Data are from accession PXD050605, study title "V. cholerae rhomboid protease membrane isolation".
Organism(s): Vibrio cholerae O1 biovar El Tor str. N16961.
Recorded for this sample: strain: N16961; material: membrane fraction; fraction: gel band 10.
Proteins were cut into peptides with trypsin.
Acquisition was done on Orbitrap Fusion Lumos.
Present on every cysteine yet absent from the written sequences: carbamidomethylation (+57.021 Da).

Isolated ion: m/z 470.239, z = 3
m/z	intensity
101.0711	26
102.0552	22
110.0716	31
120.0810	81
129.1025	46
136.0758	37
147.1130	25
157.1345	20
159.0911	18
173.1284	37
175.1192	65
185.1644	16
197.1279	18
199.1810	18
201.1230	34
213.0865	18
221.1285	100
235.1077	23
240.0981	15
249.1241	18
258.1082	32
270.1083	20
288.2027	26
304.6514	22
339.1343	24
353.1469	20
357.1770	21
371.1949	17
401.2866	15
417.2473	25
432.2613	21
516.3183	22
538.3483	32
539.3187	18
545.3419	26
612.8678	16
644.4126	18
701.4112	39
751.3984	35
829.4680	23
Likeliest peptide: TFEAMQYHLLR
ID confidence: 0.99
Also possible: none in contention
Chemical formula: C64H97N17O17S | Calculated monoisotopic mass: 1407.6969 Da | Protein match: Ribonucleoside-diphosphate reductase (VC_1256, Q9KSK0) | Neutral mass: 1407.695 Da
What each peak is: immonium Q (101.07), immonium E (102.06), immonium H (110.07), immonium F (120.08), immonium Y (136.08), y1 (175.12), a2 (221.13), b2 (249.12), y2 (288.20), y3 (401.29), y4 (538.35), y5 (701.41), y6 (829.47)